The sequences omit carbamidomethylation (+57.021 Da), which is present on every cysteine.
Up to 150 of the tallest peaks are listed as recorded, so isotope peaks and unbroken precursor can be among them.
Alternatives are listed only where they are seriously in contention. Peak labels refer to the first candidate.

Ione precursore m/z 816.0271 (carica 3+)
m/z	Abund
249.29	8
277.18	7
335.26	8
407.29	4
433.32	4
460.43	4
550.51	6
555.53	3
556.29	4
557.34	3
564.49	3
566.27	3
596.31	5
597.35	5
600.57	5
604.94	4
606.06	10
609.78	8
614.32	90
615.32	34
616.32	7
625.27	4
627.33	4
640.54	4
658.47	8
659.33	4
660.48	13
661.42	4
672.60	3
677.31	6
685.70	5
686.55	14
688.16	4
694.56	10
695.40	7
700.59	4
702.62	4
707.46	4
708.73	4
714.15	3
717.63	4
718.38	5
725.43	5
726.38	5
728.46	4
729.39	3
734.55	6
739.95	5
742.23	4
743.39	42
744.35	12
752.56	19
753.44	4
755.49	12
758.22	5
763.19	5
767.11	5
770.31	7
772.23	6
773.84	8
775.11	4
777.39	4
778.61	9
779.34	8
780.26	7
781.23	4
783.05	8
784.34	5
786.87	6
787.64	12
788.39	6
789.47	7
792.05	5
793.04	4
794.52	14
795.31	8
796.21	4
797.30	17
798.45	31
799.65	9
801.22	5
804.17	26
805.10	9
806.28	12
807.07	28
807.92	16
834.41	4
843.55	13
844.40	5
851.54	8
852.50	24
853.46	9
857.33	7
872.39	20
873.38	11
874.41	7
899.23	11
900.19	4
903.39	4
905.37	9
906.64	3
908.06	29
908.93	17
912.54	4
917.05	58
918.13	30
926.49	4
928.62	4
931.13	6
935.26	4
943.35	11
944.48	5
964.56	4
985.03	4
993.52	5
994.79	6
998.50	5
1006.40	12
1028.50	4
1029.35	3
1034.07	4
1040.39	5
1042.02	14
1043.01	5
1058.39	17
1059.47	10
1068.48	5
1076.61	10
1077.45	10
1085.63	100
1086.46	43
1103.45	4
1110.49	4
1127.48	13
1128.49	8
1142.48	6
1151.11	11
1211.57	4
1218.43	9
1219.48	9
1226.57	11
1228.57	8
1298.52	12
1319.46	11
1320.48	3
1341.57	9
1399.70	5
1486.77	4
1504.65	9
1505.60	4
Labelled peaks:
277.18 b2
566.27 b5
596.31 y6-H2O
609.78 y11++
614.32 y6
615.32 y6 isotope
660.48 y12++
677.31 b6-NH3
743.39 y7
744.35 y7 isotope
752.56 b13++
779.34 b14-NH3++ or b14-H2O++
843.55 b15-H2O++
852.50 b15++
857.33 b7
872.39 y8
873.38 y8 isotope
908.06 b16-H2O++
917.05 b16++
943.35 y9
944.48 y9 isotope
998.50 y18++
1028.50 b9
1042.02 y19++
1058.39 y10
1059.47 y10 isotope
1076.61 y20-H2O++
1085.63 y20++
1110.49 b10-NH3
1127.48 b10
1128.49 b10 isotope
1218.43 y11
1219.48 y11 isotope
1228.57 b11
1319.46 y12
1320.48 y12 isotope
Sequence: YLSSDKYGNVTCDAEEPGPSEK
Confidence in the match: very high, 99%
Molecular formula: C103H156N26O41S
Mass error: -1.9 ppm
Share of listed intensity explained: 44%
Cleavages seen: 13 of 21
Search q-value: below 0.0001
Observed mass: 2445.059 Da
Order not fixed by the main ion series: Y1-L2, K6-Y7, G8-N9, P17-K22

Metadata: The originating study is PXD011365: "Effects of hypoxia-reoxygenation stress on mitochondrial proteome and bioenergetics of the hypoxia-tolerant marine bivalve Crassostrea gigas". The sample was obtained from Magallana gigas. Conditions of this sample: material: gill mitochondria; extract: phosphoprotein-enriched mitochondrial proteins. The digesting enzyme was trypsin. The fragment scans are low resolution (about ±0.5 m/z).